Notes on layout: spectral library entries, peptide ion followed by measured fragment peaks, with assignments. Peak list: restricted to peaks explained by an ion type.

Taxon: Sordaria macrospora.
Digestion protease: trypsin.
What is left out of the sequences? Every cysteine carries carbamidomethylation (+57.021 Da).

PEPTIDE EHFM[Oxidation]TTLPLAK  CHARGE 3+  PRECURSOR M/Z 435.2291
110.071  0.03 imm H | 120.081  0.03 imm F | 129.102  0.14 y1-H2O | 130.087  0.05 y1-NH3 | 147.113  0.11 y1
183.149  0.16 internal-LP-CO | 200.140  0.05 y2-H2O | 201.123  0.02 y2-NH3 | 211.144  0.19 internal-LP | 218.150  0.31 y2
249.098  0.14 b2-H2O | 267.109  0.09 b2 | 282.181  0.16 internal-PLA | 295.111  0.02 internal-FM[Oxidation] | 331.234  0.13 y3
396.167  0.12 b3-H2O | 410.275  0.04 y4-H2O | 414.178  0.13 b3 | 428.287  1.00 y4 | 497.212  0.02 b4-CH4SO
541.372  0.13 y5 | 543.204  0.06 b4-H2O | 561.214  0.07 b4 | 642.418  0.03 y6 | 644.249  0.07 b5-H2O
662.261  0.02 b5 | 745.294  0.09 b6-H2O | 763.309  0.02 b6
Conf.: 0.99

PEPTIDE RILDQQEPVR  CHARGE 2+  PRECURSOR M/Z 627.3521
112.087  0.02 imm R-NH3 | 157.108  0.09 y1-H2O | 158.093  0.04 y1-NH3 | 169.134  0.02 internal-PV-CO | 175.119  0.40 y1
197.128  0.04 internal-PV | 253.166  0.02 b2-NH3 | 353.228  0.02 y3-H2O | 354.213  0.22 y3-NH3 | 371.240  0.42 y3
383.275  0.03 b3 | 442.233  0.02 b7(2+) | 481.277  0.15 b4-NH3 | 498.302  1.00 b4 | 500.282  0.02 y4
618.339  0.04 precursor-H2O(2+) | 618.838  0.77 precursor-NH3(2+) | 738.392  0.08 y6-H2O | 739.368  0.03 y6-NH3 | 754.423  0.09 b6
756.401  0.94 y6 | 871.425  0.09 y7 | 883.463  0.61 b7 | 984.505  0.16 y8 | 1051.585  0.14 a9
1079.582  0.23 b9 | 1097.596  0.20 y9
Conf.: 0.99

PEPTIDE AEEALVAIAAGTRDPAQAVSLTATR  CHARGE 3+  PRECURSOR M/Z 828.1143
173.092  0.07 a2 | 175.119  0.02 y1 | 185.129  0.02 internal-AL | 201.087  0.18 b2 | 284.196  0.02 internal-ALV
312.119  0.02 b3-H2O | 314.171  0.03 internal-EAL | 330.129  0.12 b3 | 401.166  0.12 b4 | 413.240  0.02 internal-EALV
448.251  0.02 y4 | 486.255  0.05 a5 | 496.236  0.02 b5-H2O | 514.249  0.12 b5 | 561.336  0.02 y5
613.317  0.08 b6 | 648.366  0.11 y6 | 684.353  0.11 b7 | 747.434  0.07 y7 | 818.471  0.08 y8
868.459  0.04 b18(2+) | 926.997  0.03 y19-NH3(2+) | 946.526  0.05 y9 | 1114.620  0.20 y11 | 1229.647  0.02 y12
1385.737  0.03 y13 | 1486.790  0.06 y14 | 1543.809  0.30 y15 | 1614.854  0.26 y16 | 1667.868  0.03 y17-H2O
1685.883  0.49 y17 | 1798.971  0.39 y18 | 1870.010  1.00 y19 | 1969.077  0.83 y20 | 2082.160  0.29 y21
Conf.: 0.99

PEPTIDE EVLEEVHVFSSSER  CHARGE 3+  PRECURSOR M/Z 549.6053
120.081  0.07 imm F | 175.119  0.12 y1 | 201.123  0.58 a2 | 209.139  0.10 internal-VH-CO | 211.107  0.09 b2-H2O
215.139  0.11 internal-LE-CO | 229.118  0.11 b2 | 237.134  0.19 internal-VH | 241.081  0.02 internal-EE-H2O | 243.134  0.17 internal-LE
259.092  0.08 internal-EE | 324.190  0.07 b3-H2O | 336.203  0.04 internal-VHV | 348.166  0.06 internal-EVH-H2O | 358.161  0.01 internal-EEV
366.176  0.11 internal-EVH | 372.176  0.10 internal-LEE | 391.192  0.04 y3 | 465.244  0.04 internal-EVHV | 471.244  0.03 b4
478.223  0.09 y4 | 495.219  0.10 internal-EEVH | 524.264  0.06 y9(2+) | 565.256  0.25 y5 | 579.780  0.05 y10-H2O(2+)
588.785  0.06 y10(2+) | 653.306  0.13 y11(2+) | 694.312  0.03 y6-H2O | 712.323  1.00 y6 | 793.381  0.02 y7-H2O
811.393  0.71 y7 | 818.403  0.03 b7-H2O | 948.449  0.66 y8 | 1047.523  0.05 y9 | 1287.597  0.15 y11-H2O
1418.684  0.16 y12
Conf.: 0.99

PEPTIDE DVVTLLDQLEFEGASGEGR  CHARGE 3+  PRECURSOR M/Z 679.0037
175.119  0.03 y1 | 187.108  0.54 a2 | 187.144  0.05 internal-TL-CO | 201.123  0.05 internal-VT | 215.102  0.49 b2
215.139  0.07 internal-TL | 232.139  0.15 y2 | 243.133  0.02 internal-LE | 244.092  0.09 internal-DQ | 249.123  0.08 internal-EF-CO
277.117  0.09 internal-EF | 314.171  0.11 b3 | 334.139  0.02 internal-FEG | 357.177  0.10 internal-LDQ | 397.208  0.20 b4-H2O
415.218  0.09 b4 | 418.206  0.24 y4 | 486.215  0.03 internal-DQLE | 505.237  0.33 y5 | 510.290  0.22 b5-H2O
528.297  0.03 b5 | 576.273  0.12 y6 | 633.293  1.00 y7 | 744.328  0.06 y8-H2O | 762.334  0.43 y8
909.406  0.49 y9 | 1020.442  0.06 y10-H2O | 1038.449  0.30 y10 | 1151.517  0.08 y11
Conf.: 0.99

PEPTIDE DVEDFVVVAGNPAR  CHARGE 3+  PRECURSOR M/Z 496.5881
120.081  0.10 imm F | 143.118  0.04 internal-VA-CO | 169.097  0.05 internal-PA | 171.113  0.04 internal-VA | 171.149  0.06 internal-VV-CO
175.119  0.10 y1 | 187.107  0.56 a2 | 199.144  0.03 internal-VV | 212.103  0.02 internal-NP | 215.102  0.15 b2
219.149  0.03 internal-FV-CO | 227.066  0.03 internal-ED-H2O | 235.108  0.03 internal-DF-CO | 243.108  0.03 internal-AGN | 245.076  0.08 internal-ED
247.144  0.04 internal-FV | 263.102  0.05 internal-DF | 326.181  0.16 y3-NH3 | 343.208  0.19 y3 | 344.145  0.07 b3
346.212  0.01 internal-FVV | 362.171  0.08 internal-DFV | 374.135  0.05 internal-EDF-H2O | 392.145  0.14 internal-EDF | 440.223  0.02 y4-NH3
457.251  0.07 y4 | 459.172  0.17 b4 | 461.238  0.04 internal-DFVV | 491.211  0.08 internal-VEDF | 514.273  0.77 y5
568.283  0.02 y6-NH3 | 578.246  0.07 a5 | 585.310  1.00 y6 | 588.231  0.04 b5-H2O | 606.239  0.24 b5
667.348  0.01 y7-NH3 | 684.378  0.67 y7 | 687.295  0.05 b6-H2O | 705.309  0.24 b6 | 783.446  0.34 y8
804.373  0.06 b7 | 882.508  0.03 y9
Conf.: 0.99